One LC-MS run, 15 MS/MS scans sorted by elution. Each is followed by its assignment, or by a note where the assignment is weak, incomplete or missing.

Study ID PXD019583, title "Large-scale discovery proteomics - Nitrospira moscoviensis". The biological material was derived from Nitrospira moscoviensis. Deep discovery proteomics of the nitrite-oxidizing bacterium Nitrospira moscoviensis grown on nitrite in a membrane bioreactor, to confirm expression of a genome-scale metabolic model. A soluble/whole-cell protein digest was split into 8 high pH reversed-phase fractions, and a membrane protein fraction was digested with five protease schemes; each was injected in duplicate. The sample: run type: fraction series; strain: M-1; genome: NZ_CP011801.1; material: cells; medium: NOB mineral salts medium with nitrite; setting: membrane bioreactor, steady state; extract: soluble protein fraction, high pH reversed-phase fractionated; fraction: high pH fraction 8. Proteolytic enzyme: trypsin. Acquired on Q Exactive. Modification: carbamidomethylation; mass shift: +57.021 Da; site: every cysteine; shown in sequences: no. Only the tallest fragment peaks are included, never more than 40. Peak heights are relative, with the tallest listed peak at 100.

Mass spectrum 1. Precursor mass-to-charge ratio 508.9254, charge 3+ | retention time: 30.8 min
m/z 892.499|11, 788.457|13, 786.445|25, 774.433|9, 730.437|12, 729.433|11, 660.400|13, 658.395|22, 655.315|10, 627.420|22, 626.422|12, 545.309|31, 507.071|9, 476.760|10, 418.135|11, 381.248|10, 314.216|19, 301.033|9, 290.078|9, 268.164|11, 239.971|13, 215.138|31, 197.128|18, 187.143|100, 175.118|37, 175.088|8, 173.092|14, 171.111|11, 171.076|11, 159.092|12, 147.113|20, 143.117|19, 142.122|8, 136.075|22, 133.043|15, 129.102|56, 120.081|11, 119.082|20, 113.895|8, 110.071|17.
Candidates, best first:
#1 TLCEQYALGQGKR via the M+1 peak - 99%
Theoretical neutral mass: 1522.7562 Da; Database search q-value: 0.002
Peak annotations: y1+ 175.118, y5+ 545.309, y6+ 658.395, y7+ 729.433, y8+ 892.499, y11++ 655.315, b2+ 215.138, b2-H2O+ 197.128, a2+ 187.143, int(LG-CO) 143.117, int(LG) 171.111, int(CE) 290.078, int(CEQ) 418.135, imm. C(cam) 133.043, imm. Y 136.075, y7+ iso1 730.437

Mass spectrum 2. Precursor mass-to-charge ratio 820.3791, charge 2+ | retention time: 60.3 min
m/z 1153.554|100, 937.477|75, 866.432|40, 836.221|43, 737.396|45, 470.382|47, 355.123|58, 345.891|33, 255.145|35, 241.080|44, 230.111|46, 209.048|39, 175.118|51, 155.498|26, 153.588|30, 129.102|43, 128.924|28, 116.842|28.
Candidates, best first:
#1 QEDITDAESFQLSR via the M+1 peak - 90%
Theoretical neutral mass: 1637.7533 Da; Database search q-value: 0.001
Peak annotations: y1+ 175.118, y6+ 737.396, y7+ 866.432, y8+ 937.477, y10+ 1153.554, b2-NH3+ 241.080, b3-H2O+ 355.123, a2+ 230.111

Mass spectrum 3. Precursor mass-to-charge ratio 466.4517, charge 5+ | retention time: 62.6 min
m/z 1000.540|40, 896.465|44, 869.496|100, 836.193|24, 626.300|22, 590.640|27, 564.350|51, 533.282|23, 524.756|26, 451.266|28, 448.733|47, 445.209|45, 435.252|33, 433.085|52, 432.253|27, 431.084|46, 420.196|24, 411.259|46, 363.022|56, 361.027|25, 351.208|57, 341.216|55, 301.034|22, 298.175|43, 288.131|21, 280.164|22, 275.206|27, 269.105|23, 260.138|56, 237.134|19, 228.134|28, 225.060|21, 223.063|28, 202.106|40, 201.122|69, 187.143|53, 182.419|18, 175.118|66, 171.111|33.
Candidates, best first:
#1 LPSLM[+15.9949]PGAGHLVHMPAHIYIR via the M+2 peak - 55%
#2 LPSLMPGAGHLVHM[+15.9949]PAHIYIR via the M+2 peak - 15%
#3 LPSLMP[+15.9949]GAGHLVHMPAHIYIR via the M+2 peak - 10%
Peak annotations (first sequence): y1+ 175.118, y3+ 451.266, y4+ 564.350, y5++ 351.208, y7+ 869.496, y7++ 435.252, y8+ 1000.540, b3+ 298.175, b4+ 411.259, b3-H2O+ 280.164, int(PGAGH) 420.196, int(PSLM[+15.9949]) 445.209, int(PGAGHL) 533.282

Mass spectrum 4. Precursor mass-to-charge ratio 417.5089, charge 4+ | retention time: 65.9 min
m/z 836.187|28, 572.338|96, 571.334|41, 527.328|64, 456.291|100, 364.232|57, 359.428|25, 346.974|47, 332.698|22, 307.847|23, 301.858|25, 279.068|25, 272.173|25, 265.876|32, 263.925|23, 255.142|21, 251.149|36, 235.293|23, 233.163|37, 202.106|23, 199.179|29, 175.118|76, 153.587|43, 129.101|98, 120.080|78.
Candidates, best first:
#1 VLIHLLLAEHAPALR via the M+1 peak - 90%
Theoretical neutral mass: 1665.0090 Da; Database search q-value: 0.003
Peak annotations: y1+ 175.118, y4+ 456.291, y5+ 527.328, y6++ 332.698, int(LIH) 364.232

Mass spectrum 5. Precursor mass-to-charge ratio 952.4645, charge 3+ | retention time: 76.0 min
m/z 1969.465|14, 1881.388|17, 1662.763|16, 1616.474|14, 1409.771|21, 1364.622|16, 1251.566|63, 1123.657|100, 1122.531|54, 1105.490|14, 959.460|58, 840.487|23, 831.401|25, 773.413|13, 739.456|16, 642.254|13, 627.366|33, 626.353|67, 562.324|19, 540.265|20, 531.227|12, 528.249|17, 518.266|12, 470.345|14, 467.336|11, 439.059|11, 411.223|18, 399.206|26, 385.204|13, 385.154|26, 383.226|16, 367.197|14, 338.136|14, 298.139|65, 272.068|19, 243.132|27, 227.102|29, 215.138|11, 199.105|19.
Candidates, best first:
#1 QCLEQMQEGPIMADVPSVTLPPKER via the M+2 peak - 45%
#2 QCLEQ[+0.9840]MQEGPIMADVPSVTLPPKER via the M+1 peak - 5%
Peak annotations (first sequence): y5+ 626.353, y6+ 739.456, y7+ 840.487, y10+ 1123.657, y10++ 562.324, b4+ 531.227, b2-NH3+ 272.068, b3-NH3+ 385.154, b5-NH3+ 642.254, int(VPSV) 383.226, int(GPIM) 399.206, int(PIMAD) 528.249

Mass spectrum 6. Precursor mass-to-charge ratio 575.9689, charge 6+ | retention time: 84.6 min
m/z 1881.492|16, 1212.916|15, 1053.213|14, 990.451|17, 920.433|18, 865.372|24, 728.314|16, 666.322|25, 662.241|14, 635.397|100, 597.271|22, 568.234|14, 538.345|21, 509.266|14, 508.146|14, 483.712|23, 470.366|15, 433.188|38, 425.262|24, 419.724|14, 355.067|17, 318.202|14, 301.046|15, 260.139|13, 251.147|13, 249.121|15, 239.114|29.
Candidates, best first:
#1 TVIAFQAHHIDPAFYDRFYPQPSLPLIHR via the M+1 peak - 60%
Peak annotations: y3+ 425.262, y4+ 538.345, y5+ 635.397, y5++ 318.202

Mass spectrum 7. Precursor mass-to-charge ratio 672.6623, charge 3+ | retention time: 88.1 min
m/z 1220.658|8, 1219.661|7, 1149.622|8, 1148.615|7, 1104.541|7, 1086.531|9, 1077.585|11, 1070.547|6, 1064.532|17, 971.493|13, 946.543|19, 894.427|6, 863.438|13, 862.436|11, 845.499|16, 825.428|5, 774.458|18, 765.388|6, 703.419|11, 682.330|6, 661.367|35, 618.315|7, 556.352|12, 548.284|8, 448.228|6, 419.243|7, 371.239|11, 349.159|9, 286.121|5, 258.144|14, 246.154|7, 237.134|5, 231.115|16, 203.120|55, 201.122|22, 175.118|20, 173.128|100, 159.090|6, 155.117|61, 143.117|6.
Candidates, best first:
#1 VMFSPNHVGAPW[+31.9898]LEMIR - 35%
Peak annotations: y1+ 175.118, y3+ 419.243, y4+ 548.284, y5+ 661.367, y9+ 1104.541, b2+ 231.115, y9-H2O+ 1086.531, b8-H2O+ 894.427, a2+ 203.120, int(PNH) 349.159, int(PNHV) 448.228, imm. W 159.090

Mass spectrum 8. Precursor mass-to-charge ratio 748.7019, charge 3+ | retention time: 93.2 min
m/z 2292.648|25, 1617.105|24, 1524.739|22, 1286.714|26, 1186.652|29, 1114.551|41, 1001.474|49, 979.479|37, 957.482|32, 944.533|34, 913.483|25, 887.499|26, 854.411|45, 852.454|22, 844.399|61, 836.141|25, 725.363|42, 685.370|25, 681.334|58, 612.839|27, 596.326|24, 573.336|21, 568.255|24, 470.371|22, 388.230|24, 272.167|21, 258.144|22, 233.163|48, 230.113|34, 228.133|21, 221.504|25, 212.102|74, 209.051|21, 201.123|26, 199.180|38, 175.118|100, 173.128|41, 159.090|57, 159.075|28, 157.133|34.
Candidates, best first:
#1 DGLPPNGAMLYIFEENGLHR via the M+1 peak - 90%
Theoretical neutral mass: 2242.0841 Da; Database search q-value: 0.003
Peak annotations: y1+ 175.118, y5+ 596.326, y6+ 725.363, y7+ 854.411, y8+ 1001.474, y9+ 1114.551, y17++ 979.479, a3+ 258.144, int(PPNGAM) 568.255

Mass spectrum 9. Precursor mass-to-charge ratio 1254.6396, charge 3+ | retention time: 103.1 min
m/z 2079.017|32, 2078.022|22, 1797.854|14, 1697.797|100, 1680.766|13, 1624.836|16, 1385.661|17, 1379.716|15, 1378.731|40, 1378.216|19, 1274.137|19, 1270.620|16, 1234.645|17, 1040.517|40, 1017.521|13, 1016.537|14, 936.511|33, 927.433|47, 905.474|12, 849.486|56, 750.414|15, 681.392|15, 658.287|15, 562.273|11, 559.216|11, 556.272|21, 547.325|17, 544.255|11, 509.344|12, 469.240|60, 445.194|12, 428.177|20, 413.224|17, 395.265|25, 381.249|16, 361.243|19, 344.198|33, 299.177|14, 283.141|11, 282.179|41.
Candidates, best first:
#1 VLMMSINNILSPAN[+0.9840]GKPIAVPSQDMVLGCYWLTK - 55%
#2 VLMMSIN[+0.9840]NILSPANGKPIAVPSQDMVLGCYWLTK - 15%
#3 VLMMSINNILSPANGKPIAVPSQDMVLGCYWLTK via the M+1 peak - 10%
#4 VLMMSINN[+0.9840]ILSPANGKPIAVPSQDMVLGCYWLTK - 10%
Peak annotations (first sequence): y3+ 361.243, y4+ 547.325, y7+ 927.433, y8+ 1040.517, y10+ 1270.620, y11+ 1385.661, y14+ 1697.797, y18+ 2078.022, b3+ 344.198, b5+ 562.273, b9+ 1016.537, y14-NH3+ 1680.766, b5-H2O+ 544.255, int(PIA) 282.179, int(PIAV) 381.249, int(PSQD) 428.177, int(PAN[+0.9840]GK) 469.240, int(PSQDM) 559.216, int(PSQDMV) 658.287, y18+ iso1 2079.017

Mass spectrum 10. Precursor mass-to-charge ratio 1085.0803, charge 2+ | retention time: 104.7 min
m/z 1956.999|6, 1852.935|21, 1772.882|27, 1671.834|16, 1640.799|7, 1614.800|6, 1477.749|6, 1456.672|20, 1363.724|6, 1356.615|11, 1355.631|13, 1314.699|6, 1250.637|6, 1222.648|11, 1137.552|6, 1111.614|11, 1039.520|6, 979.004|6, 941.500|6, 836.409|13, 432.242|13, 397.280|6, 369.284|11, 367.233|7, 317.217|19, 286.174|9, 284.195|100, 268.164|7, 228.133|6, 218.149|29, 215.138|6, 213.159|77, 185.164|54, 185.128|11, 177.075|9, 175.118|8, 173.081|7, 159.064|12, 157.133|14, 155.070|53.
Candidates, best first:
#1 VIAITGGSDMIGILNFLDVAK and a sodium ion in place of a proton (+21.982 Da), position not fixed by the fragments - 90%
Peak annotations: y2+ 218.149, y3+ 317.217, y4+ 432.242, y15+ 1614.800, y16+ 1671.834, y17+ 1772.882, y19+ 1956.999, y19++ 979.004, b2+ 213.159, b3+ 284.195, b4+ 397.280, b9+ 836.409, b12+ 1137.552, b13+ 1250.637, b14+ 1363.724, b18+ 1852.935, a2+ 185.164, a4+ 369.284, a13+ 1222.648, int(IA-CO) 157.133, int(IA) 185.128, int(IT) 215.138, int(LN) 228.133, int(AIT-H2O) 268.164, int(AIT) 286.174

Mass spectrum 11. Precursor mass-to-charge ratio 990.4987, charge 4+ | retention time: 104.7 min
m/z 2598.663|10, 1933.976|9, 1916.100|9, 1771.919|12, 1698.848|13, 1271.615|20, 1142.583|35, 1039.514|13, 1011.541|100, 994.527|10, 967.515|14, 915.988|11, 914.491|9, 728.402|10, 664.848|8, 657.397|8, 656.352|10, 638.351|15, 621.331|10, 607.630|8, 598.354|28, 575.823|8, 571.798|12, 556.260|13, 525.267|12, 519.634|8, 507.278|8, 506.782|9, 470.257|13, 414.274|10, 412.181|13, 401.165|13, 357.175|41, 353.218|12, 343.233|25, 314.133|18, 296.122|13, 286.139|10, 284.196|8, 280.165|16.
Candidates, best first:
#1 NEILSVIAFLQQM[+15.9949]SGEPISVSPSELEMPSQTPSAPVK via the M+2 peak - 85%
Theoretical neutral mass: 3955.9799 Da; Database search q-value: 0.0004
Peak annotations: y3+ 343.233, y4+ 414.274, y6+ 598.354, y9+ 914.491, y10+ 1011.541, y11+ 1142.583, y11++ 571.798, y12+ 1271.615, b3+ 357.175, b4+ 470.257, b6+ 656.352, y10-NH3+ 994.527, b6-H2O+ 638.351, int(VIA) 284.196, int(TPS) 286.139, int(PSE-H2O) 296.122, int(PSE) 314.133, int(SPSE) 401.165, int(PSELE) 556.260

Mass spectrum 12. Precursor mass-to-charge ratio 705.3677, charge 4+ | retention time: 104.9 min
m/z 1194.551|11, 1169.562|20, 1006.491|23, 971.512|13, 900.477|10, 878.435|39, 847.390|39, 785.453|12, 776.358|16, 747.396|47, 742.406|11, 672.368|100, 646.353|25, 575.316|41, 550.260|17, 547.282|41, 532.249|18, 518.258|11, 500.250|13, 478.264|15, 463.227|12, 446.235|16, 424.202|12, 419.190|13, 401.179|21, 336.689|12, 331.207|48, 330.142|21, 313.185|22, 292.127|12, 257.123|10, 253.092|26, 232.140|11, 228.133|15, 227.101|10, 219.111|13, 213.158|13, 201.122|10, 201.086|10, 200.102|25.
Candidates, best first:
#1 HDPISPEAFAQLVQQAIADLPPPYAK via the M+2 peak - 65%
#2 HDPISPEAFAQ[+0.9840]LVQQAIADLPPPYAK via the M+1 peak - 15%
Peak annotations (first sequence): y4+ 478.264, y5+ 575.316, y6+ 672.368, y6++ 336.689, y7+ 785.453, y8+ 900.477, y9+ 971.512, b2+ 253.092, b4+ 463.227, b5+ 550.260, b7+ 776.358, b8+ 847.390, b8++ 424.202, y2-NH3+ 201.122, y14-NH3++ 747.396, b5-H2O+ 532.249, int(AQ) 200.102, int(EA) 201.086, int(LV) 213.158, int(AF) 219.111, int(PE) 227.101, int(VQ) 228.133, int(QQ) 257.123, int(AQL) 313.185, int(EAFA) 419.190

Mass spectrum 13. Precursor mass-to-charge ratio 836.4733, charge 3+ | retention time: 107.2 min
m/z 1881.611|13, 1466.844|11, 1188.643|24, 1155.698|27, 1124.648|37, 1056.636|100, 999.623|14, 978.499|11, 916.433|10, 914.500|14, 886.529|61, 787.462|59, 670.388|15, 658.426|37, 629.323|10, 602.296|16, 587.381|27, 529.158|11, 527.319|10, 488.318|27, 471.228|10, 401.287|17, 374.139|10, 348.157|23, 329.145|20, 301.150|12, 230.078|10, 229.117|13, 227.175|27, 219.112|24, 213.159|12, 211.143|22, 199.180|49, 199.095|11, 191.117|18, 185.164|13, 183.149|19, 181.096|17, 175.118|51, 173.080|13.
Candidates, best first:
#1 LIDGGVWANNPTLVGIVEAVSLLR via the M+1 peak - 85%
Theoretical neutral mass: 2505.3955 Da; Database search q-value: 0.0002
Peak annotations: y1+ 175.118, y3+ 401.287, y4+ 488.318, y5+ 587.381, y6+ 658.426, y7+ 787.462, y8+ 886.529, y9+ 999.623, y10+ 1056.636, y11+ 1155.698, b2+ 227.175, y23-NH3++ 1188.643, a2+ 199.180, int(LV-CO) 185.164, int(LV) 213.159, int(ID) 229.117, int(DGG) 230.078, int(DGGV) 329.145

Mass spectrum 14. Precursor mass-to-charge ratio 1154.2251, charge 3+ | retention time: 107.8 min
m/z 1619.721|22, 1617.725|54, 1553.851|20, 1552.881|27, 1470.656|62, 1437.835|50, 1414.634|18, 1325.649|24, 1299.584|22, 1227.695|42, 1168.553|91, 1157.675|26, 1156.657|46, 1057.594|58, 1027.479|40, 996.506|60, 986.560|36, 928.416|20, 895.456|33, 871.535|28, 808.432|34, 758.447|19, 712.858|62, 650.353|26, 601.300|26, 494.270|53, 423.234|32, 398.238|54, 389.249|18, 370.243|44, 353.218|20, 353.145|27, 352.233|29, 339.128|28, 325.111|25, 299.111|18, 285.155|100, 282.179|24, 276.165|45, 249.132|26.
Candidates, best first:
#1 LNGIPDSWGTAVNVVAM[+15.9949]VFGNMGDTSGTGVAFTR via the M+3 peak - 90%
Theoretical neutral mass: 3456.6442 Da; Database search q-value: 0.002
Peak annotations: y2+ 276.165, y3+ 423.234, y4+ 494.270, y6+ 650.353, y8+ 808.432, y9+ 895.456, y10+ 996.506, y12+ 1168.553, y13+ 1299.584, y15+ 1470.656, y16+ 1617.725, b3+ 285.155, b4+ 398.238, b13+ 1325.649, a4+ 370.243

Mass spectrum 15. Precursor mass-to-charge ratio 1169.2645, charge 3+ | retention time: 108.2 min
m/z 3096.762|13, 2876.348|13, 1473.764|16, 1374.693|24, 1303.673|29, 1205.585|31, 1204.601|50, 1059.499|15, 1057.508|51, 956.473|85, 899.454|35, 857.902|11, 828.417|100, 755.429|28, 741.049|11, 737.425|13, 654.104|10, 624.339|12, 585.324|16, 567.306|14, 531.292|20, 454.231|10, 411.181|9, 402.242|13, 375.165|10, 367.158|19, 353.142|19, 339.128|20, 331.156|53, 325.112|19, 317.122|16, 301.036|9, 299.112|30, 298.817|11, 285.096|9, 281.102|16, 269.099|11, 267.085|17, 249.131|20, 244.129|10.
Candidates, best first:
#1 DGVSLLGIGDM[+15.9949]GIGNTTAASALVAVFTGAPAEEVAGR via the M+2 peak - 85%
Theoretical neutral mass: 3502.7614 Da; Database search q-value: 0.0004
Peak annotations: y4+ 402.242, y5+ 531.292, y8+ 828.417, y9+ 899.454, y10+ 956.473, y11+ 1057.508, y12+ 1204.601, y13+ 1303.673, y14+ 1374.693, y15+ 1473.764, b6+ 585.324, b8+ 755.429, b5-H2O+ 454.231, b6-H2O+ 567.306, b7-H2O+ 624.339, b8-H2O+ 737.425, a3+ 244.129